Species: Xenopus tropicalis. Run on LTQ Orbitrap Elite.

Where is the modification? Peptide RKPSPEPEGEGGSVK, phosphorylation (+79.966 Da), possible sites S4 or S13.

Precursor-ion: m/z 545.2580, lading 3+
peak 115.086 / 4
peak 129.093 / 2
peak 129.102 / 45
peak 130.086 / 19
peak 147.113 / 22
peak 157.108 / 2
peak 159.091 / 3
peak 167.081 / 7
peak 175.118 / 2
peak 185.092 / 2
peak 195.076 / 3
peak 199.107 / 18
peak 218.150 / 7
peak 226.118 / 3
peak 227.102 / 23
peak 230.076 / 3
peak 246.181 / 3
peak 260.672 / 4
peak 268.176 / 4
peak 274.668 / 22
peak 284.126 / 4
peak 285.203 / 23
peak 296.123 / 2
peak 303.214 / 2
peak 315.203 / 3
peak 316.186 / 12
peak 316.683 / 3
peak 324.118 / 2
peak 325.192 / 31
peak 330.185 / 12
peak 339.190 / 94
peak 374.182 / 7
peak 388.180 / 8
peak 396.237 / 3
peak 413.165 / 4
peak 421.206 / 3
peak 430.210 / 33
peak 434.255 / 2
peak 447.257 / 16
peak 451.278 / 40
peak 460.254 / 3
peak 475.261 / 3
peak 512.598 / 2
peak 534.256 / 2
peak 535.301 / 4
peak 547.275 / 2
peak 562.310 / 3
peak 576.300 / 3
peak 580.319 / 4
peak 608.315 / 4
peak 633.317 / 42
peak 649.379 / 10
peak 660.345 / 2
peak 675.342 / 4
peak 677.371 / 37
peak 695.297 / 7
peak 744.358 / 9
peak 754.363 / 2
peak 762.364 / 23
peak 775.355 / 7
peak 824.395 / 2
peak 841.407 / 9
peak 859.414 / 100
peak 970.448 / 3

So it is S4: RKPS(+79.97)PEPEGEGGSVK. Ion evidence (y9^2 at 430.210, y7 at 633.317 and y9 at 859.414) fits S4, not S13.

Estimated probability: 99%
Annotation:
129.102 y1-18
130.086 y1-17
147.113 y1
199.107 PE-28 internal
227.102 PE internal
246.181 y2
268.176 b2-17
274.668 b5-98^2
284.126 PEG internal
285.203 b2
315.203 y3-18
316.186 y3-17
339.190 b6-98^2
388.180 b6^2
413.165 EPEG internal
421.206 y9-18^2
430.210 y9^2
447.257 y5
451.278 b4-98
512.598 precursor-98^3
534.256 y11-18^2
576.300 y6
633.317 y7
677.371 b6-98
762.364 y8
775.355 b6
841.407 y9-18
859.414 y9
970.448 y10-18